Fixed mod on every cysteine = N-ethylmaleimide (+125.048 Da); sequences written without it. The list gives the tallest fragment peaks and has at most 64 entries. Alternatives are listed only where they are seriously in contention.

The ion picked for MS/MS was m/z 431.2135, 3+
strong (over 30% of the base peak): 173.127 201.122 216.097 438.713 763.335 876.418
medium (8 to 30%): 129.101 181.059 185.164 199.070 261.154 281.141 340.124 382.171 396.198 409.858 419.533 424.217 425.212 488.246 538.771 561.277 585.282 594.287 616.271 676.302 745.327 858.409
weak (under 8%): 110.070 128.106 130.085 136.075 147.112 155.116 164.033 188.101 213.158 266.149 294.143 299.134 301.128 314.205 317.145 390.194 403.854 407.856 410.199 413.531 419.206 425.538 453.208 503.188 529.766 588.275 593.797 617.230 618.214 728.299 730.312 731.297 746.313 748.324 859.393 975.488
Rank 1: SQTVLSDHYNK [0.99]
Mods: none
Elemental formula: C55H86N16O20
Calculated mass: 1290.6204 Da
Precursor mass error: -1.4 ppm
Intensity explained: 79%
Observed mass: 1290.619 Da
Peak identities:
m/z 110.070: imm. H
m/z 129.101: y1-H2O
m/z 130.085: y1-NH3
m/z 136.075: imm. Y
m/z 147.112: y1
m/z 173.127: internal TV-CO
m/z 185.164: internal VL-CO
m/z 188.101: a2
m/z 199.070: b2-NH3
m/z 201.122: internal TV
m/z 213.158: internal VL
m/z 216.097: b2
m/z 261.154: y2
m/z 281.141: y4^2
m/z 299.134: b3-H2O
m/z 301.128: internal HY
m/z 314.205: internal TVL
m/z 317.145: b3
m/z 340.124: internal SDH
m/z 382.171: y6^2
m/z 424.217: y3
m/z 425.212: parent-H2O^3
m/z 425.538: parent-NH3^3
m/z 438.713: y7^2
m/z 453.208: internal LSDH
m/z 488.246: y8^2
m/z 503.188: internal SDHY
m/z 529.766: y9-H2O^2
m/z 538.771: y9^2
m/z 561.277: y4
m/z 593.797: y10-H2O^2
m/z 594.287: y10-NH3^2
m/z 676.302: y5
m/z 745.327: y6-H2O
m/z 746.313: y6-NH3
m/z 763.335: y6
m/z 858.409: y7-H2O
m/z 859.393: y7-NH3
m/z 876.418: y7
m/z 975.488: y8

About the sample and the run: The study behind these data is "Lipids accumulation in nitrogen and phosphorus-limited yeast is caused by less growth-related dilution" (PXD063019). Organisms in this study: Yarrowia lipolytica and Rhodotorula toruloides. Conditions of this sample: strain: IFO0880; material: cells; method: label-free data-dependent acquisition, Orbitrap Fusion Lumos. The digestion used trypsin. The data were collected using HCD fragmentation.